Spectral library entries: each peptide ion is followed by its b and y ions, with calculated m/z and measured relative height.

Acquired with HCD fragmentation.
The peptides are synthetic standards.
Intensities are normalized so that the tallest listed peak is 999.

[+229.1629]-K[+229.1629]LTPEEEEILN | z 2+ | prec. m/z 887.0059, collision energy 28
133.06 30 = y1
246.14 80 = y2
359.23 10 = y3
514.33 30 = b5^2
578.85 50 = b6^2
587.43 20 = b1
643.37 100 = b7^2
700.51 20 = b2
707.90 999 = b8^2
764.44 999 = b9^2
801.56 60 = b3
820.98 420 = b10^2
972.45 10 = y8
1285.74 10 = b7
1414.78 30 = b8
1527.87 20 = b9

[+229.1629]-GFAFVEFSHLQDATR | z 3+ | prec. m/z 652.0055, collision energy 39
175.12 190 = y1
276.17 40 = y2
287.19 40 = b1
347.20 400 = y3
420.72 170 = y7^2
434.26 130 = b2
462.23 140 = y4
464.24 80 = y8^2
505.30 480 = b3
537.77 40 = y9^2
590.29 370 = y5
602.29 20 = y10^2
626.32 40 = b9^2
652.37 999 = b4
703.37 509 = y6
725.36 20 = y12^2
746.89 20 = b11^2
751.43 440 = b5
804.41 50 = b12^2
840.43 210 = y7
880.48 539 = b6
927.46 200 = y8
1027.55 120 = b7
1074.53 110 = y9
1114.58 170 = b8
1203.58 90 = y10
1302.64 20 = y11
1449.71 10 = y12

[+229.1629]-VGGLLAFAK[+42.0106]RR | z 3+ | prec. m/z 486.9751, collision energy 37
166.11 10 = y2^2
175.12 340 = y1
251.17 20 = y3^2
286.68 30 = y4^2
329.24 70 = b1
331.22 20 = y2
360.22 80 = y5^2
386.26 30 = b2
395.74 60 = y6^2
443.28 390 = b3
452.28 40 = y7^2
501.33 20 = y3
508.82 10 = y8^2
537.33 20 = y9^2
556.37 999 = b4
565.84 290 = y10^2
572.36 50 = y4
642.90 150 = b10^2
669.45 400 = b5
719.43 40 = y5
740.49 250 = b6
790.47 40 = y6
887.56 50 = b7
903.55 20 = y7
958.59 20 = b8
1128.70 10 = b9
1130.68 10 = y10

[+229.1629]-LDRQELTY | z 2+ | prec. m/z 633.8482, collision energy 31
182.08 80 = y1
283.13 100 = y2
343.25 999 = b1
371.72 30 = b4^2
436.25 330 = b5^2
458.28 150 = b2
492.79 150 = b6^2
543.31 270 = b7^2
742.44 80 = b4
809.42 150 = y6
871.48 60 = b5
984.57 60 = b6

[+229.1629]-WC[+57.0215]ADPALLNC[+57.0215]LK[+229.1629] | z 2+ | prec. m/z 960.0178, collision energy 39
376.28 260 = y1
416.25 200 = b1
489.36 100 = y2
576.28 170 = b2
579.35 10 = y8^2
647.32 80 = b3
649.39 120 = y3
762.34 999 = b4
763.43 110 = y4
859.40 20 = b5
876.52 140 = y5
930.43 120 = b6
989.60 70 = y6
1043.52 110 = b7
1060.64 20 = y7
1156.60 50 = b8
1157.69 490 = y8
1270.65 30 = b9
1272.72 30 = y9
1343.76 30 = y10
1430.68 10 = b10
1503.79 30 = y11

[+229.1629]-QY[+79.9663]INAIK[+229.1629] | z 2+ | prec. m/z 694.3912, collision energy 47
358.23 999 = b1
376.28 749 = y1
489.36 210 = y2
560.40 130 = y3
601.26 430 = b2
674.44 130 = y4
714.34 110 = b3
787.52 40 = y5
828.39 290 = b4
899.42 70 = b5

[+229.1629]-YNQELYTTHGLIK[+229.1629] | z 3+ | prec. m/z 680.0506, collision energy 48
376.28 719 = y1
393.23 270 = b1
398.77 60 = y5^2
489.36 390 = y2
507.28 350 = b2
602.44 160 = y3
635.34 490 = b3
659.47 500 = y4
764.38 999 = b4
796.52 70 = y5
877.46 370 = b5
897.57 20 = y6
998.62 10 = y7
1040.53 80 = b6
1141.57 30 = b7

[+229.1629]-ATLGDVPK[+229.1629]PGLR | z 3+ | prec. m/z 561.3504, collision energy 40
175.12 340 = y1
288.20 20 = y2
301.21 200 = b1
345.22 20 = y3
400.27 20 = y5^2
402.26 220 = b2
442.28 260 = y4
448.80 290 = y6^2
498.33 759 = y7^2
515.34 100 = b3
555.85 20 = y8^2
572.36 110 = b4
584.36 40 = y9^2
620.89 170 = b8^2
640.90 50 = y10^2
687.39 999 = b5
691.42 80 = y11^2
697.92 40 = b10^2
754.47 60 = b11^2
786.46 140 = b6
799.54 30 = y5
896.59 240 = y6
995.66 100 = y7
1110.68 20 = y8
1167.70 90 = y9
1280.79 30 = y10
1381.84 10 = y11

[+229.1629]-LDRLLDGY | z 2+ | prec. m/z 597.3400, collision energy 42
182.08 300 = y1
239.10 150 = y2
343.25 220 = b1
354.13 30 = y3
364.24 70 = b4^2
420.78 110 = b5^2
458.28 360 = b2
478.29 999 = b6^2
506.80 60 = b7^2
614.38 20 = b3
727.47 50 = b4
736.40 240 = y6
840.55 30 = b5
851.43 60 = y7
955.58 20 = b6
1012.60 20 = b7

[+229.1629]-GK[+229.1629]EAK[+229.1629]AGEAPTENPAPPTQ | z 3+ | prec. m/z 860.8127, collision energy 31
147.08 30 = y1
248.12 30 = y2
345.18 80 = y3
442.23 999 = y4
610.32 20 = y6
729.95 80 = b8^2
765.47 100 = b9^2
773.49 10 = b3
864.52 40 = b11^2
929.04 100 = b12^2
986.06 420 = b13^2
1034.59 140 = b14^2
1070.10 490 = b15^2
1458.89 10 = b8
1529.93 10 = b9

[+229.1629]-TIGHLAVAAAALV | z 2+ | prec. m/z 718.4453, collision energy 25
231.17 10 = y2
411.76 30 = b6^2
461.29 80 = b7^2
496.81 140 = b8^2
532.33 260 = b9^2
567.85 609 = b10^2
603.36 999 = b11^2
659.91 200 = b12^2
822.50 10 = b6
921.57 30 = b7
992.59 20 = y11
1134.68 10 = b10
1205.72 10 = b11

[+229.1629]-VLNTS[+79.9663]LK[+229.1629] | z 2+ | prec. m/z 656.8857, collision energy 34
329.24 999 = b1
376.28 699 = y1
442.32 509 = b2
489.36 619 = y2
556.37 370 = b3

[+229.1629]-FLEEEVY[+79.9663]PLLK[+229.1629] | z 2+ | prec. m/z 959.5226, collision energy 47
376.28 799 = y1
377.24 999 = b1
489.36 340 = y2
490.32 450 = b2
602.44 110 = y3
619.37 569 = b3
699.50 250 = y4
748.41 529 = b4
877.45 659 = b5
976.52 100 = b6

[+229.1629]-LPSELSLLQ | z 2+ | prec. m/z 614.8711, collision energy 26
147.08 599 = y1
260.16 450 = y2
343.25 60 = b1
373.24 30 = y3
460.28 20 = y4
527.34 20 = b3
656.38 200 = b4
769.47 170 = b5
856.50 579 = b6
969.58 999 = b7
1082.67 649 = b8